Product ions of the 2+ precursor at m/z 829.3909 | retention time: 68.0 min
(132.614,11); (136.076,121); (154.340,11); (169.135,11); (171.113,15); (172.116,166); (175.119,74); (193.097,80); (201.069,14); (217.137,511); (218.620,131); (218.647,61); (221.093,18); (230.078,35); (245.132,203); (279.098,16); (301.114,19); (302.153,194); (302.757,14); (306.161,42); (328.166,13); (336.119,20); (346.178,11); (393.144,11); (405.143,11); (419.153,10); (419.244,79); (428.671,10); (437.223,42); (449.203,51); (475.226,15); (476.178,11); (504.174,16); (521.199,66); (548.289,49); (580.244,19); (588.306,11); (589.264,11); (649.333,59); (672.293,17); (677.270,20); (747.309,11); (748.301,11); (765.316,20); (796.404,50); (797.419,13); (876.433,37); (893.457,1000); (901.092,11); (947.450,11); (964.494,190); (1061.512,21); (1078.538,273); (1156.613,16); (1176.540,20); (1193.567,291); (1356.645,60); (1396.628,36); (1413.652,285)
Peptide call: MLGYDNAPFTELMR (prob. 99%)
Modifications: none | Precursor error: +2.0 ppm | Share of listed intensity explained: 84% | Bond coverage: 12 of 13
Peaks accounted for:
Y immonium: 136.076
internal-LG: 171.113
y1: 175.119
internal-GY-28: 193.097
a2: 217.137
internal-GY: 221.093
internal-DN: 230.078
b2: 245.132
internal-YD: 279.098
internal-DNA: 301.114
b3: 302.153
y2: 306.161
internal-PFT-18: 328.166
internal-GYD: 336.119
internal-PFT: 346.178
internal-YDN: 393.144
y3: 419.244
internal-LGYD: 449.203
internal-TELM: 475.226
y4: 548.289
b5: 580.244
internal-PFTEL: 588.306
y5: 649.333
b7-18: 747.309
b7-17: 748.301
y6: 796.404
y7-17: 876.433
y7: 893.457
y8: 964.494
y9-17: 1061.512
y9: 1078.538
y10-17: 1176.540
y10: 1193.567
y12-17: 1396.628
y12: 1413.652

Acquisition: The sample originates from Drosophila melanogaster. Sample details: material: flight muscle. Cleaved with trypsin. Spectra were acquired by HCD fragmentation; the instrument was Q Exactive HF.